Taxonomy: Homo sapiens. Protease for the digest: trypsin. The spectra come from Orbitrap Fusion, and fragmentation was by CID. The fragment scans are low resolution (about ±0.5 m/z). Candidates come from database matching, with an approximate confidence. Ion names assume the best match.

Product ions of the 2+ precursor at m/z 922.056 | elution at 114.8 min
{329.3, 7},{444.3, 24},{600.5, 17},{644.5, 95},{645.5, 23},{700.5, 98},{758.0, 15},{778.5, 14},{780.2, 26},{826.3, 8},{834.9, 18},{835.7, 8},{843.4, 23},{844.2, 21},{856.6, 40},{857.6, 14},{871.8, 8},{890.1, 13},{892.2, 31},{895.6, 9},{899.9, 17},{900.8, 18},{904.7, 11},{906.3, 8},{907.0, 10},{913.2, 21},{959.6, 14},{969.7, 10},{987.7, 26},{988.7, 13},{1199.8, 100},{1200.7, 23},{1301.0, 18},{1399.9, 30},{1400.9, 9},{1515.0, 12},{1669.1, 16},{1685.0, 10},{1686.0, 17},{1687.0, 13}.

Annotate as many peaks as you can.
644.5 -> y6; 856.6 -> y8 +PD; 1301.0 -> y10 +SK(tmt); 1399.9 -> y11 +V; 700.5 -> y11²⁺; 1515.0 -> y12 +D; 758.0 -> y12²⁺; 329.3 -> b1 +(tmt)-V; 444.3 -> b2 +D; 987.7 -> b5 +VSK(tmt); 1199.8 -> b7 +PD; 600.5 -> b7²⁺; 778.5 -> b11²⁺; 1669.1 -> b12 +L; 969.7 -> b5-H2O; 959.6 -> a5; 913.2 -> precursor-H2O²⁺; 645.5 -> y6 iso1; 857.6 -> y8 iso1; 988.7 -> b5 iso1; 1200.7 -> b7 iso1; 1400.9 -> y11 iso1

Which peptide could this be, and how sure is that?
(tmt)-VDVSK(tmt)PDLTAALR
Estimated confidence: very strong
Next best: none